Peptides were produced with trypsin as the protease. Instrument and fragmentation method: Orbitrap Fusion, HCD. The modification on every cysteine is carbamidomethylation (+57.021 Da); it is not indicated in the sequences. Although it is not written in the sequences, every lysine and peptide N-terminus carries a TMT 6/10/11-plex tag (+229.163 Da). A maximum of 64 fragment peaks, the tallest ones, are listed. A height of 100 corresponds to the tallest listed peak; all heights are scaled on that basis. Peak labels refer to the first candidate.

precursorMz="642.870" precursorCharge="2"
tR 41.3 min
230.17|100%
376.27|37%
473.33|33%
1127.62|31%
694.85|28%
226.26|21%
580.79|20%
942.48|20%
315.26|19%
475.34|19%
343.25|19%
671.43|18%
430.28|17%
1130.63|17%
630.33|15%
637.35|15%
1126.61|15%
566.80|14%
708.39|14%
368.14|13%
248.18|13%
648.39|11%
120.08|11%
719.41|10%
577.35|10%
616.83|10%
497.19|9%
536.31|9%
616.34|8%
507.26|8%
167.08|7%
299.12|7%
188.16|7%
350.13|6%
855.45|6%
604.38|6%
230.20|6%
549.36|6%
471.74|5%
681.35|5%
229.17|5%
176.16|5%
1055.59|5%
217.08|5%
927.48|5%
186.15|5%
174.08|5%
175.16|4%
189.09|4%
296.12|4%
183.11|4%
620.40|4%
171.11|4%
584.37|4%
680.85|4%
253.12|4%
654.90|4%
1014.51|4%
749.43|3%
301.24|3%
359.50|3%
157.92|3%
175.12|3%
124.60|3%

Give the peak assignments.
mz,ion
376.27,y1
536.31,y2
637.35,y3
708.39,y4
855.45,y5
942.48,y6
471.74,y6²⁺
343.25,b1
430.28,b2
577.35,b3
648.39,b4
749.43,b5
315.26,a1
549.36,a3
120.08,Imm-F
230.17,tag ion

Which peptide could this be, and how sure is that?
LSFATCK
Confidence: almost certain, 99%
Close rivals: none

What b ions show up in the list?
b1, b2, b3, b4 and b5.

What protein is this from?
Protein Mis18-alpha (MIS18A, Q9NYP9), residues 226 to 232.

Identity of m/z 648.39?
The annotation at m/z 648.39 is b4, which stands for the first 4 residues (LSFA), charge 1+.

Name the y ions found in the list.
y1, y2, y3, y4, y5 and y6.